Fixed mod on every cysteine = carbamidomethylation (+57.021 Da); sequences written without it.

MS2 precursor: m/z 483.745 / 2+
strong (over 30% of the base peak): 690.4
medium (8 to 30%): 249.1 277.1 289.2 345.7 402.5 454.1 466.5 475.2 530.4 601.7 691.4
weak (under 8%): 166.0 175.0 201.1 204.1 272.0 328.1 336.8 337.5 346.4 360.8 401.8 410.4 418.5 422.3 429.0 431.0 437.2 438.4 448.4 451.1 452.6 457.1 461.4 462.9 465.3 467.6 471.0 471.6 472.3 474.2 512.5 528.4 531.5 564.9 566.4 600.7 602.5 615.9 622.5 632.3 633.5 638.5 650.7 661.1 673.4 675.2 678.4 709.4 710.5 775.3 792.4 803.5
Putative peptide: YICQLNR (prob. 99%)
Modifications: only the fixed ones | Chemical formula: C41H67N13O12S | Calculated monoisotopic mass: 965.4753 Da | Intensity explained: 59% | Bonds covered: 4 of 6 | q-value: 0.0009
Fragment ions:
m/z 289.2: y2
m/z 530.4: y4
m/z 690.4: y5
m/z 345.7: y5^2
m/z 803.5: y6
m/z 277.1: b2
m/z 437.2: b3
m/z 678.4: b5
m/z 673.4: y5-17
m/z 249.1: a2
m/z 402.5: y6^2 or y3
m/z 438.4: b3 13C
m/z 531.5: y4 13C
m/z 691.4: y5 13C

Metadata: The study examines how salt (NaCl) concentration in the growth medium affects squalene metabolism in the thraustochytrid Thraustochytrium sp. ATCC 26185. Cells grown at 0 and 5 g/L NaCl were harvested at the point of highest specific squalene productivity and compared by fractionated proteomics. Sample conditions: organism: Thraustochytrium sp; strain: ATCC 26185; material: cells; treatment: NaCl 0 g/L. Proteins were proteolysed with trypsin. Fragmentation by CID. Expect fragment mass errors of up to 0.5 m/z.